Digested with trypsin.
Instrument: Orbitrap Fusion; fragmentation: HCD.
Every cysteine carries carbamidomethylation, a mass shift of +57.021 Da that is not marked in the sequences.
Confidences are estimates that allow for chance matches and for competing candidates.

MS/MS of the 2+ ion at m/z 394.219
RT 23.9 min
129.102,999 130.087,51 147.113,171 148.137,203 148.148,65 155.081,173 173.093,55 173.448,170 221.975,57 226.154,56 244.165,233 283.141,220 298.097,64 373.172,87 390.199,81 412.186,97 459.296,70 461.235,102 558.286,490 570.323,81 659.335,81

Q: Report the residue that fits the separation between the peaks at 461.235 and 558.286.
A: A difference of 97.051 is observed; it matches proline (P), residue mass 97.053.

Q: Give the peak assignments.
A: y1-18 = 129.102 | y1-17 = 130.087 | y1 = 147.113 | internal PAN = 283.141 | y3-17 = 373.172 | y3 = 390.199 | y4 = 461.235 | y5 = 558.286 | y6 = 659.335

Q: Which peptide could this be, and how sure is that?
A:
1. KTPANEK	confident